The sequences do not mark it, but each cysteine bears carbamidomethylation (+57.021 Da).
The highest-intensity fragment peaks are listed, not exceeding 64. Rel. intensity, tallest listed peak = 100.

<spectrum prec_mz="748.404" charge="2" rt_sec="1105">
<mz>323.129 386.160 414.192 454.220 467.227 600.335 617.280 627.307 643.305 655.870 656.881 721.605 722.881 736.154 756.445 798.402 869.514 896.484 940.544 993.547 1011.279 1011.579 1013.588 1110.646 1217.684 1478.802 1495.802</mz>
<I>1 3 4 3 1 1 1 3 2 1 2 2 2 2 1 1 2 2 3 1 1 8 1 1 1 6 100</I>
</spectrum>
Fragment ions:
* 600.34 = y5
* 756.45 = y6 +R
* 869.51 = y7 +L
* 940.54 = y8 +A
* 1011.58 = y9 +A
* 1110.65 = y10 +V
* 655.87 = y12^2+ +AE
* 386.16 = b4
* 627.31 = b7 +VAA
* 896.48 = b9 +LR
* 993.55 = b10 +P
* 467.23 = b5-H2O
* 1217.68 = b12-NH3
* 1495.80 = precursor
Likeliest peptide: ANAEVAALRPQLDK
P(correct): 99%
Modifications: none
Theoretical neutral mass: 1494.8154 Da
Matched intensity: 81%
Bonds covered: 8 of 13
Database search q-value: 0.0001
Taxon: Periconia digitata
Residues whose order the peaks leave open: A1-N2, A3-E4, Q11-K14

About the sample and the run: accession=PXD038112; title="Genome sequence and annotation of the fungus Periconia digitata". Derived from Periconia digitata. The sample: strain: Y3 (CNCM I-4278); material: mycelium. The proteins underwent trypsin digestion. The instrument was timsTOF Pro.